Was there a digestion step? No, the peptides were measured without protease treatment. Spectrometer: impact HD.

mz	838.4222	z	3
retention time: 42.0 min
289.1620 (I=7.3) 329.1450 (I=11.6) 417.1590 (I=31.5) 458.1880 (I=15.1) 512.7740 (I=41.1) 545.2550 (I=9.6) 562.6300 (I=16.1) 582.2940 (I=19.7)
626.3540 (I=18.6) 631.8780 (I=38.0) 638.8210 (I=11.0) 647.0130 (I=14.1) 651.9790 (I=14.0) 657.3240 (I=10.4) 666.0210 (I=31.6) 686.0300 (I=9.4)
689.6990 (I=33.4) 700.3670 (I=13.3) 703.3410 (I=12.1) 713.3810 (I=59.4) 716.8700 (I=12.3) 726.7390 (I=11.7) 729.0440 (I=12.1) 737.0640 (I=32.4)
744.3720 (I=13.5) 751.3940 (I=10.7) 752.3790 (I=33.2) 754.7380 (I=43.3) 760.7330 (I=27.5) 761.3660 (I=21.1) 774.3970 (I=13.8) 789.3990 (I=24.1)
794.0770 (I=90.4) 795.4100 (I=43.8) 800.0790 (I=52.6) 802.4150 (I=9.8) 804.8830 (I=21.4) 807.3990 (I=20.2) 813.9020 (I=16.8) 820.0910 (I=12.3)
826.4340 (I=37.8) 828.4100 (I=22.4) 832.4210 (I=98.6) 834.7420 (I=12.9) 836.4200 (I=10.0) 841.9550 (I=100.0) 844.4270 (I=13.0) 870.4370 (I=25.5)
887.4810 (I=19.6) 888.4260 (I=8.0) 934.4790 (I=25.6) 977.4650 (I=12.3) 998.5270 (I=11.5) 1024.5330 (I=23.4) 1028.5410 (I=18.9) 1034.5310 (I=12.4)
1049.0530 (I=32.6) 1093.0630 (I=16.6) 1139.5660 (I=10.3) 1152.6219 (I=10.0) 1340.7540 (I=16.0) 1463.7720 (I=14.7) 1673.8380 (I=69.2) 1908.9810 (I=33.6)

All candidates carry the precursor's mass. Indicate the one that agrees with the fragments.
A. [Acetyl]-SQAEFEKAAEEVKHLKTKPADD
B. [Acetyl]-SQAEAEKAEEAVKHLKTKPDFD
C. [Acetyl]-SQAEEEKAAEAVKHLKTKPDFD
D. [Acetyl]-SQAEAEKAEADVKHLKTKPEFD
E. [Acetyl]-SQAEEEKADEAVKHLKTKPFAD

Best fit: A

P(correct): 0.99
Ions assigned:
prec-H2O+++	832.4210
y21+++	795.4100
y9++	512.7740
y15++	826.4340
y17	1908.9810
b18++	1049.0530
y4	417.1590
b16++	934.4790
b15++	870.4370
y9	1024.5330
b14-H2O++	804.8830
y8	887.4810
y18++	1028.5410
y11++	626.3540
b14++	813.9020
y19++	1093.0630
b4	458.1880
y7	774.3970
y19+++	729.0440
b3	329.1450
y10	1152.6219
y5	545.2550